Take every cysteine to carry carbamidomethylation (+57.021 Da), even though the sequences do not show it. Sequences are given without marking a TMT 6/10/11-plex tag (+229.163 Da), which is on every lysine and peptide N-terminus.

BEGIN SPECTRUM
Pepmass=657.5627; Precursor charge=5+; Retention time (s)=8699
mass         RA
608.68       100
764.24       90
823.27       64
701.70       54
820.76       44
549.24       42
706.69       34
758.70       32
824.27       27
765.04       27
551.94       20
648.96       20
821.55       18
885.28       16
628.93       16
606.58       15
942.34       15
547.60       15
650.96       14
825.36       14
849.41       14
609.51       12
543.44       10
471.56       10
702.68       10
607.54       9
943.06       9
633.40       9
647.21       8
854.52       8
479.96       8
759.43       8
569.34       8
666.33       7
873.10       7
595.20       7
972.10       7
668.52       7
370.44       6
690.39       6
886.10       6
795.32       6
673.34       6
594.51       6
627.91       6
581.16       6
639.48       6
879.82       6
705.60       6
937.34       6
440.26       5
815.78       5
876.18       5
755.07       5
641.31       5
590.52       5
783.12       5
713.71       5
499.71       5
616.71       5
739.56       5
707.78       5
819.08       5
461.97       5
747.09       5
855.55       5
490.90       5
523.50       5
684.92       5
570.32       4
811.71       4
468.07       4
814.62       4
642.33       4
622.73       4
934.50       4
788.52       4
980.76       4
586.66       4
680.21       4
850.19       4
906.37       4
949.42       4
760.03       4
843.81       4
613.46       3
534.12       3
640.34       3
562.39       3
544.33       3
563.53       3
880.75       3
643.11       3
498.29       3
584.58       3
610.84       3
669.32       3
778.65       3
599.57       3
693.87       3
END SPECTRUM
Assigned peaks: 440.26 y3, 547.60 y12+++, 551.94 b6++, 569.34 y4, 606.58 y8++, 608.68 b7++, 701.70 b8++, 706.69 y10++, 758.70 b9++, 764.24 y11++, 820.76 y12++, 823.27 b10++, 849.41 b16+++, 885.28 y13++, 942.34 y14++
Likeliest peptide: EKEISGLWNELDSLKDAVEHQR - 99%
Modified residues: only the fixed ones | Formula: C136[13C]12H238N35[15N]3O45 | Error: -1.4 ppm | Matched intensity: 47% | Bonds covered: 11 of 21 | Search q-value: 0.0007 | From protein: Kinectin (KTN1, Q86UP2) | Position in protein: 1005-1026 | Observed mass: 3282.777 Da | Residues whose order the peaks leave open: E1-G6, S13-L14, K15-D16, A17-V18, H20-R22

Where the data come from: Organism(s): Homo sapiens. Proteins were digested with trypsin. The instrument in this experiment was Orbitrap Fusion Lumos; ions were fragmented by CID. Fragment masses are of low resolution, good to about 0.5 m/z.